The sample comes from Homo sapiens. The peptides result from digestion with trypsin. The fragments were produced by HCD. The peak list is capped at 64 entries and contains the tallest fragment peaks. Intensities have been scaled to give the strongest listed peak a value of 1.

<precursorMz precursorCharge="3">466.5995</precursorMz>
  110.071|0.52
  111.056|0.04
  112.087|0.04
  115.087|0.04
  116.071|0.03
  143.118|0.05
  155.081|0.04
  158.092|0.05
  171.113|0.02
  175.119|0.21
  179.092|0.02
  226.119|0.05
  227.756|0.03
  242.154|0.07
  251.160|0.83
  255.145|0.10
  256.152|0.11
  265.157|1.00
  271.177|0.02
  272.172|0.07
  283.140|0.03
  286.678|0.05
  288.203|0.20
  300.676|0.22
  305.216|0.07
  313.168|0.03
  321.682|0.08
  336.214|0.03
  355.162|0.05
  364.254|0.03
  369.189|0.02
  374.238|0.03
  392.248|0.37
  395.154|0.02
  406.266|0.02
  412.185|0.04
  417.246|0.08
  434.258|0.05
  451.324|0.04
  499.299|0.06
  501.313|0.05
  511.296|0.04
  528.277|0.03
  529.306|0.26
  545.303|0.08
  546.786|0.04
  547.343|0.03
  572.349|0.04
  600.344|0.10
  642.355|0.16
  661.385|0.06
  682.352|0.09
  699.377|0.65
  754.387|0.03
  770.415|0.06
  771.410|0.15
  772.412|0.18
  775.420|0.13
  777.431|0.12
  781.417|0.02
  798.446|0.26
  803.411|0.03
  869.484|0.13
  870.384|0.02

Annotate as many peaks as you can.
- immonium H, 110.071
- immonium R-NH3, 112.087
- internal AV-CO, 143.118
- internal GP, 155.081
- y1-NH3, 158.092
- internal AV, 171.113
- y1, 175.119
- internal PQ, 226.119
- b2-H2O^2+, 256.152
- b2^2+, 265.157
- y2-NH3, 271.177
- internal GPQ, 283.140
- y2, 288.203
- b3^2+, 300.676
- cleaved tag, 305.216
- y5-NH3^2+, 313.168
- y5^2+, 321.682
- internal PQE, 355.162
- a1, 364.254
- b1, 392.248
- internal GPQE, 412.185
- y3, 417.246
- a2, 501.313
- b2-H2O, 511.296
- y4-NH3, 528.277
- b2, 529.306
- y4, 545.303
- b8-H2O^2+, 546.786
- a3, 572.349
- b3, 600.344
- y5, 642.355
- y6-NH3, 682.352
- y6, 699.377
- y7-NH3, 781.417
- y7, 798.446
- y8, 869.484

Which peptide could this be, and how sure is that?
{"(+304.21)-SHAVGPQEIR": "very strong"}

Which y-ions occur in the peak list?
y1, y2, y3, y4, y5, y6, y7 and y8.